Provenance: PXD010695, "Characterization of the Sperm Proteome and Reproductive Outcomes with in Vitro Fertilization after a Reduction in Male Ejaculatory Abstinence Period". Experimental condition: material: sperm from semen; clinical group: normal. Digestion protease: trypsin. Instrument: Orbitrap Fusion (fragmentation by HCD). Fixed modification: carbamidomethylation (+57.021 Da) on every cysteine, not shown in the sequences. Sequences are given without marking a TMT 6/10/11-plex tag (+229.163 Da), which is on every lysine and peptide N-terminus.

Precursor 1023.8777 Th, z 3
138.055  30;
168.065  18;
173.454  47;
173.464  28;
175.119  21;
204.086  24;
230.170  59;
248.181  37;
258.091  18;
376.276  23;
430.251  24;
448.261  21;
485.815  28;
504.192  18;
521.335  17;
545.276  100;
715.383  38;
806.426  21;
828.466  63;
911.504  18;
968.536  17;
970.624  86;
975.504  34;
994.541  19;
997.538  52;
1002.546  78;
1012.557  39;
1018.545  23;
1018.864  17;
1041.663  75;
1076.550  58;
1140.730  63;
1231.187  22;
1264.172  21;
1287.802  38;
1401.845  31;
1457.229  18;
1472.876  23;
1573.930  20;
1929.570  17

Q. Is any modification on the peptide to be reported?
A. Yes, report deamidation on N3 and oxidation on M7.

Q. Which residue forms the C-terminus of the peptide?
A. Arginine, written R.

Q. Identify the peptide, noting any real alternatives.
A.
1. AEN[Deamidated]GLLM[Oxidation]TPCYTANFVAPEVLKR	almost certain

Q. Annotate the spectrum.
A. 175.12 is y1+, 970.62 is y6+, 485.82 is y6++, 1041.66 is y7+, 521.34 is y7++, 1140.73 is y8+, 1287.80 is y9+, 1401.85 is y10+, 1472.88 is y11+, 1573.93 is y12+, 997.54 is y15++, 430.25 is b2+, 545.28 is b3+, 715.38 is b5+, 828.47 is b6+, 975.50 is b7+, 1076.55 is b8+, 911.50 is b7-CH4SO+, 1012.56 is b8-CH4SO+, 1002.55 is parent-CH4SO+++, 258.09 is internal-PC, 230.17 is cleaved tag